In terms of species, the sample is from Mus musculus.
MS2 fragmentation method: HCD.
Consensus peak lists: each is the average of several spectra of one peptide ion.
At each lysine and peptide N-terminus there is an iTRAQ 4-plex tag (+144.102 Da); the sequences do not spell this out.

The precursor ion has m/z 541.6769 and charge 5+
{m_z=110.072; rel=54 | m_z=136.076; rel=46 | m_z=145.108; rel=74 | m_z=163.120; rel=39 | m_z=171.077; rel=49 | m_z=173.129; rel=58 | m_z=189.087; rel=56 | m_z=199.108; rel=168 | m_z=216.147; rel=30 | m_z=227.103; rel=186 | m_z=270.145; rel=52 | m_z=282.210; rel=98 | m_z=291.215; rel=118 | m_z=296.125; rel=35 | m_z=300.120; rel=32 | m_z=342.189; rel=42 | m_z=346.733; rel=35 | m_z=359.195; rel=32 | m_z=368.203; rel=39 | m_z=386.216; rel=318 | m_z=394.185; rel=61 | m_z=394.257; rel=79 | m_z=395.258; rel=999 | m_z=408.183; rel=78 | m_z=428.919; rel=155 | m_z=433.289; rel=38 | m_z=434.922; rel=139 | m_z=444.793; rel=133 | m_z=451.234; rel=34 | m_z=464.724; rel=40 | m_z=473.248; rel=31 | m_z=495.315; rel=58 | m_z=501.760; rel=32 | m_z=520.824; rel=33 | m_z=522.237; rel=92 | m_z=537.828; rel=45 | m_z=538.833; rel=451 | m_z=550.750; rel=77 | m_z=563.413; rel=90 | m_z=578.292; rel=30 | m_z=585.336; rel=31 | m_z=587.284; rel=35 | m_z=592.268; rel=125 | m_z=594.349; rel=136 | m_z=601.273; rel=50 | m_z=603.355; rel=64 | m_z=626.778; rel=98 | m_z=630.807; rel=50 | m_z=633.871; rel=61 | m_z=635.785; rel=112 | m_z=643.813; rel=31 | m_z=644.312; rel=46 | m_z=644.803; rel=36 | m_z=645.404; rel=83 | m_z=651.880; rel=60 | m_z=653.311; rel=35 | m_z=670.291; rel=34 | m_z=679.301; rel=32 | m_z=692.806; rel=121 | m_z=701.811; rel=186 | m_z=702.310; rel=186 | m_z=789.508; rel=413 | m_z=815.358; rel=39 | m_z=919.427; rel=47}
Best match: ATS[Phospho]PPHLDGTSNPESTVPEKK
Confidence: 0.90
Alternatives: AT[Phospho]SPPHLDGTSNPESTVPEKK [0.05]
Bonds covered: 15 of 20
Species: Mus musculus
Residues the ladder does not order: T2-H6, S11-N12
Interpreted peaks for the first candidate:
110.072	H immonium
145.108	tag ion
171.077	int. TS-H2O
189.087	int. TS
199.108	int. PE-CO
216.147	b_1
227.103	int. PE
282.210	y_2 2+
291.215	y_1
346.733	y_3 2+
359.195	b_6-H3PO4 2+
386.216	b_3-H3PO4
395.258	y_4 2+
408.183	b_6 2+
434.922	y_9 3+
444.793	y_5 2+
464.724	b_7 2+
473.248	b_8-H3PO4 2+
495.315	y_6 2+
501.760	b_9-H3PO4 2+
522.237	b_8 2+
538.833	y_7 2+
550.750	b_9 2+
563.413	y_2
592.268	b_10-H2O 2+
594.349	y_8-H2O 2+
601.273	b_10 2+
603.355	y_8 2+
635.785	b_11-H2O 2+
651.880	y_9 2+
692.806	b_12-H2O 2+
701.811	b_12 2+
702.310	b_12 2+ isotope
789.508	y_4
815.358	b_6